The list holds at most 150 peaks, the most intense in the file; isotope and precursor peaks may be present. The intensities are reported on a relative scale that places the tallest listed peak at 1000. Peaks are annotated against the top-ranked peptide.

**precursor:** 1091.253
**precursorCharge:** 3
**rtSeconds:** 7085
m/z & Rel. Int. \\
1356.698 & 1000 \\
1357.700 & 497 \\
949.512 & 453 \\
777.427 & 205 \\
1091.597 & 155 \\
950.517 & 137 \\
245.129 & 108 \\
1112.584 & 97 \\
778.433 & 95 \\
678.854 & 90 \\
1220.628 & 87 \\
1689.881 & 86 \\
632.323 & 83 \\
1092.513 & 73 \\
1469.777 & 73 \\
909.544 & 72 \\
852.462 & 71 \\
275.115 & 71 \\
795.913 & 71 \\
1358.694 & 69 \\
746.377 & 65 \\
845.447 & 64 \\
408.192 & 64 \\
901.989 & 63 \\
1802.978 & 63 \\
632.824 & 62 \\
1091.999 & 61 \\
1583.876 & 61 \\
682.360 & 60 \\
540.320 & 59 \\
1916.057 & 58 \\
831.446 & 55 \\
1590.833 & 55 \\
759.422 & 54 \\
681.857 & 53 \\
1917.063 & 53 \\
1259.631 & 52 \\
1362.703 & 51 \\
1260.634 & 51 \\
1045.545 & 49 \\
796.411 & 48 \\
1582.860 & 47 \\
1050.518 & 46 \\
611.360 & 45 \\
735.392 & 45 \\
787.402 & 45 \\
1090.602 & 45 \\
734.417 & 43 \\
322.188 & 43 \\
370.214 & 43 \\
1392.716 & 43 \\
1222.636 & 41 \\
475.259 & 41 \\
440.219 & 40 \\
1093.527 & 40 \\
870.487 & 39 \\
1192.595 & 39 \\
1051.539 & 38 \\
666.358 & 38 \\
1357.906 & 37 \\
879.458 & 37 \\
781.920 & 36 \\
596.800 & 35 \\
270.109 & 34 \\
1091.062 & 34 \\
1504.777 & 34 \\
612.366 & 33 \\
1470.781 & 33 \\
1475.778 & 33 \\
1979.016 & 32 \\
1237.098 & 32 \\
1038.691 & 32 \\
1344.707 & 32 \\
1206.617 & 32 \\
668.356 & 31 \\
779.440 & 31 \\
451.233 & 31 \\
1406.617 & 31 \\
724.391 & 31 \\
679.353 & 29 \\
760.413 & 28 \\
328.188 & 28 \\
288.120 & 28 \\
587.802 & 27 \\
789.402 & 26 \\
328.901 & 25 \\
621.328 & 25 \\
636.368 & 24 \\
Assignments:
245.129: internal PF
328.188: b3
408.192: internal PFY
440.219: internal DLPN
451.233: internal HVVD
475.259: y9^2
621.328: y11-H2O^2
666.358: y6
678.854: y12^2
679.353: y12^2 13C
735.392: y13^2
787.402: b16-NH3^2
795.913: b16^2
796.411: b16^2 13C
845.447: b17^2
852.462: y8
901.989: b18^2
949.512: y9
950.517: y9 13C
1051.539: b11-H2O
1112.584: y10
1206.617: b12
1259.631: y11
1260.634: y11 13C
1356.698: y12
1357.700: y12 13C
1358.694: y12 13C2
1469.777: y13
1470.781: y13 13C
1582.860: y14
1583.876: y14 13C
1590.833: b16
1689.881: b17
1802.978: b18
1916.057: b19
1917.063: b19 13C
Match: VDLPNSGSTVVHVVDAVLLPFYPSVYSAVAR, 90%
Mods: none; Matched intensity: 60%; Bond coverage: 11 of 30; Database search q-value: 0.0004; Species: Chlamydomonas reinhardtii; Observed mass: 3270.737 Da

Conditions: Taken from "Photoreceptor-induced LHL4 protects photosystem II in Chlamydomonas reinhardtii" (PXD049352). Material from Chlamydomonas reinhardtii was analysed. Protease: trypsin. Instrument = Orbitrap Exploris 480.